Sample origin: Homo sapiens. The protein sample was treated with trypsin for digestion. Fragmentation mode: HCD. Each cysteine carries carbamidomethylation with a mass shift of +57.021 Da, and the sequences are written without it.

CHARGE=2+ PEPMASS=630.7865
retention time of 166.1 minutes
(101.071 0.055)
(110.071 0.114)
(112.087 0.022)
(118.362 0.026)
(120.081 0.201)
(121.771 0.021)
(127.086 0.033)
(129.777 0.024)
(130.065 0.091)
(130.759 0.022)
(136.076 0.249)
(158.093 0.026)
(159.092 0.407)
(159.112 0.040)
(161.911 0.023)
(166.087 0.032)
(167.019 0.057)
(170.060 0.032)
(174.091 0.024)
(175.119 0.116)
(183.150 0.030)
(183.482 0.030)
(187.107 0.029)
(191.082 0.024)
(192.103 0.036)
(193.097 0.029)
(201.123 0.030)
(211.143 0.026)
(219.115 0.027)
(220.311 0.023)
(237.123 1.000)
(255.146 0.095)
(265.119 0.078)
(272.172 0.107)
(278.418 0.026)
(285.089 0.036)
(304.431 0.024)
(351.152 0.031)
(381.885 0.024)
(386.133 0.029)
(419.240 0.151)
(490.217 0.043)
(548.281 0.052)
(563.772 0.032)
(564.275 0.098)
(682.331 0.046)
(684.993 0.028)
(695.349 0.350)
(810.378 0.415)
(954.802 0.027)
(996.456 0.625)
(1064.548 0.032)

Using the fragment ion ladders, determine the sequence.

The precursor at m/z 630.7865, charge 2+, has a neutral mass of 1259.558 Da.

With water plus a proton (19.018) as the starting point, the y ladder from the C-terminus reads:
y1 175.119: +156.101 = R
y2 272.172: +97.053 = P
y3 419.240: +147.068 = F
y4 548.281: +129.041 = E
y5 695.349: +147.068 = F
y6 810.378: +115.029 = D
y7 996.456: +186.078 = W
Remaining mass between the last y ion and MH+: 264.11 = a gap that could be T + Y

That gives {264.11}WDFEFPR; these steps do not settle the rest.

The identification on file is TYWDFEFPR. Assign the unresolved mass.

The gap of 264.11 is TY, calculated 264.111.
The whole peptide comes to 1259.561 Da, against 1259.558 measured.

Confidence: almost certain, 99%
Peak identities: 175.12 is y1+, 272.17 is y2+, 419.24 is y3+, 548.28 is y4+, 695.35 is y5+, 810.38 is y6+, 996.46 is y7+, 265.12 is b2+, 158.09 is y1-NH3+, 255.15 is y2-NH3+, 490.22 is y7-NH3++, 237.12 is a2+, 112.09 is immonium R-NH3, 120.08 is immonium F, 136.08 is immonium Y, 159.09 is immonium W